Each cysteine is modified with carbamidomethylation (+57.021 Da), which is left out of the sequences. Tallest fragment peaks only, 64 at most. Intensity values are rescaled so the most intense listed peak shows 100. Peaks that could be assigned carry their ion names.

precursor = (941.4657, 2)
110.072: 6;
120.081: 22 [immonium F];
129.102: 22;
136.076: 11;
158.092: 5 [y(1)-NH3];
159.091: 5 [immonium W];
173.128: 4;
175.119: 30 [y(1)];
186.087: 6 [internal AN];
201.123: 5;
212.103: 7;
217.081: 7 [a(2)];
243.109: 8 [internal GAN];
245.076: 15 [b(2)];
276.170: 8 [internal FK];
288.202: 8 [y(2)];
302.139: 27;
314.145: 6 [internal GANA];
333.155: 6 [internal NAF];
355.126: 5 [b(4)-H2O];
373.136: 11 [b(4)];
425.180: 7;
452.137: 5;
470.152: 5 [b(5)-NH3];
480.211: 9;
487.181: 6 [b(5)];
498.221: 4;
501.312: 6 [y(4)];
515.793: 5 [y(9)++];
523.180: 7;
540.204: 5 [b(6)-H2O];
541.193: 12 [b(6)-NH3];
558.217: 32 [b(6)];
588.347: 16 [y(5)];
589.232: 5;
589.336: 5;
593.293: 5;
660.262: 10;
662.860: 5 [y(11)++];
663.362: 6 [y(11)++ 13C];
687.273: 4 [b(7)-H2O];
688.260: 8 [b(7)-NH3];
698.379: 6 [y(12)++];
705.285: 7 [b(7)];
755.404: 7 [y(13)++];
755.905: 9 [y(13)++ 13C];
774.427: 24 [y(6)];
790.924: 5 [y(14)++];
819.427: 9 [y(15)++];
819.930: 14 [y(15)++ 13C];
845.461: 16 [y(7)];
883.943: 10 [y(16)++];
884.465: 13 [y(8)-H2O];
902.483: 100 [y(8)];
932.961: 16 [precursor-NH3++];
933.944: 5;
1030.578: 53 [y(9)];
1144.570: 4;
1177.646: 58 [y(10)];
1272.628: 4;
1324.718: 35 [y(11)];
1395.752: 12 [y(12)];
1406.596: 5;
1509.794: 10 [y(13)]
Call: DEGANAFFKGAWSNVLR
Assignment confidence: 99%
Mods: none
Calculated mass: 1880.9169 Da
Error: -0.1 ppm
Bond coverage: 15 of 16
Measured neutral mass: 1880.917 Da

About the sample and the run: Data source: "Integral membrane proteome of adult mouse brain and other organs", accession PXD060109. organism=Mus musculus. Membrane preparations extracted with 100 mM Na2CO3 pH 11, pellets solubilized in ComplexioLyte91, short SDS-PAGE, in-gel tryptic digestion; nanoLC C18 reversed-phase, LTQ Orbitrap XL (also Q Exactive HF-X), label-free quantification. Recorded for this sample: genotype: wild type; material: heart; extract: integral membrane fraction (carbonate-extracted); time: adult. Peptides were produced with trypsin as the protease.